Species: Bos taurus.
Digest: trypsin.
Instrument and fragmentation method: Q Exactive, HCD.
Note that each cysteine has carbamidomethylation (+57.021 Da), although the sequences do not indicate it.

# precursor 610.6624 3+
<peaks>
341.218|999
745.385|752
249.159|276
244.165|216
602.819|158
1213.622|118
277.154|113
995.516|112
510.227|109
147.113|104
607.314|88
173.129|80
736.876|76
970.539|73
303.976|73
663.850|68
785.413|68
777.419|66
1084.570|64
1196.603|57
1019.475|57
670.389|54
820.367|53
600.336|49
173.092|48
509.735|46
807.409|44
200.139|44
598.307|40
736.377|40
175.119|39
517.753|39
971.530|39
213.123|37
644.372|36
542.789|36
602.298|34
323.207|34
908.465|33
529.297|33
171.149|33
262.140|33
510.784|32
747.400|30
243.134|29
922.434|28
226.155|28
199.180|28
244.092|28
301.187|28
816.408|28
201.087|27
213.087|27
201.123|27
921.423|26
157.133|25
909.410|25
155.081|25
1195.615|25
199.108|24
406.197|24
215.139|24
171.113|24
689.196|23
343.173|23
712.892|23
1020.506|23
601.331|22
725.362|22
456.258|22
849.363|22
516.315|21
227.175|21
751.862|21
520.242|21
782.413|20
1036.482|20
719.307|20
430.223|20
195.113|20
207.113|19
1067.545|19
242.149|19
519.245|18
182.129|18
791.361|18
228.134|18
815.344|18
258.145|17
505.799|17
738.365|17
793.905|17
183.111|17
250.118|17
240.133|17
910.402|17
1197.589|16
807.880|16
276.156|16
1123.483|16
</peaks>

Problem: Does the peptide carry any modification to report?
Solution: No, nothing to report.

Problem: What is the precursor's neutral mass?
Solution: A neutral mass of 1828.965 Da follows from (m/z − 1.00728) × 3.

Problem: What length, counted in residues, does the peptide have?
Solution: Length: 16 residues.

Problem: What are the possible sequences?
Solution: YLENGKDTLLRADPPK 99%

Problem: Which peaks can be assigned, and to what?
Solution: 147.113 [y1], 171.113 [y3^2], 195.113 [int PP], 199.180 [int LL-CO], 213.087 [int DP], 215.139 [int TL], 226.155 [y2-H2O], 227.175 [int LL], 243.134 [int LE], 244.092 [int EN], 244.165 [y2], 249.159 [a2], 277.154 [b2], 323.207 [y3-H2O], 341.218 [y3], 343.173 [int RAD], 406.197 [b3], 456.258 [int LRAD], 505.799 [y9^2], 517.753 [b9^2], 520.242 [b4], 712.892 [y13^2], 736.377 [b13-H2O^2], 736.876 [b13-NH3^2], 745.385 [b13^2], 777.419 [y14^2], 785.413 [b14-NH3^2], 793.905 [b14^2], 820.367 [b7], 921.423 [b8], 922.434 [b8 13C]

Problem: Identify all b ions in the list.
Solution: b2, b3, b4, b7, b8, b9, b13 and b14.

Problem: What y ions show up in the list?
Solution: y1, y2, y3, y9, y13 and y14.